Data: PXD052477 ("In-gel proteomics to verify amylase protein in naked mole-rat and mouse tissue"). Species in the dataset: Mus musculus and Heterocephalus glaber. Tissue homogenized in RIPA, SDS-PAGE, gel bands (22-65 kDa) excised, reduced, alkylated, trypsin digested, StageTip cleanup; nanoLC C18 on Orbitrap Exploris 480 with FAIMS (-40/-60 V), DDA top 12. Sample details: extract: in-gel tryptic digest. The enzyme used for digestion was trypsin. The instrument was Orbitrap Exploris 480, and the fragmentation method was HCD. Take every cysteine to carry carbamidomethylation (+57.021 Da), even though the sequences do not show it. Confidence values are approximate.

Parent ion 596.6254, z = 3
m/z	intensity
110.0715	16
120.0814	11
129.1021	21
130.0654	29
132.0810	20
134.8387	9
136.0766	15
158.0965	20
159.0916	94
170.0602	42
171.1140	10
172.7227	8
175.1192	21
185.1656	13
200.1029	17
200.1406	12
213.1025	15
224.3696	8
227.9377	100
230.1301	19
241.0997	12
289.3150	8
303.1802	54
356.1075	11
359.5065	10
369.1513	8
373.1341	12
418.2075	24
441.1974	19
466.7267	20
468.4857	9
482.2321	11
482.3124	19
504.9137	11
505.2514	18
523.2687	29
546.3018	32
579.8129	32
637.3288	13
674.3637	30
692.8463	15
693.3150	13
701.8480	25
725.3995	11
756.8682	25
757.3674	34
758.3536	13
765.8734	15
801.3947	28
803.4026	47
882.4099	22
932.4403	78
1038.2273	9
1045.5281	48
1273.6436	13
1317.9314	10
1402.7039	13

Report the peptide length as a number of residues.
15 residues long.

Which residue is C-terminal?
R = arginine.

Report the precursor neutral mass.
Neutral mass: 1786.854 Da; formula: (m/z − 1.00728) × 3.

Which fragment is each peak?
- immonium W, 159.0916
- y_1, 175.1192
- int AQ, 200.1029
- a_2, 230.1301
- y_3, 303.1802
- b_3-NH3, 369.1513
- int QED, 373.1341
- y_4, 418.2075
- y_8²⁺, 466.7267
- y_9²⁺, 523.2687
- y_5, 546.3018
- y_10²⁺, 579.8129
- y_11²⁺, 637.3288
- y_6, 674.3637
- y_12-H2O²⁺, 692.8463
- y_12²⁺, 701.8480
- y_13-H2O²⁺, 756.8682
- y_13-NH3²⁺, 757.3674
- y_13²⁺, 765.8734
- y_14²⁺, 801.3947
- y_7, 803.4026
- y_8, 932.4403
- y_9, 1045.5281
- y_11, 1273.6436
- y_12, 1402.7039

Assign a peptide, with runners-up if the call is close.
WAQEDLLEEQKDGAR
Match probability: 0.99
Alternatives: none found

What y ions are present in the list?
y1, y3, y4, y5, y6, y7, y8, y9, y10, y11, y12, y13 and y14.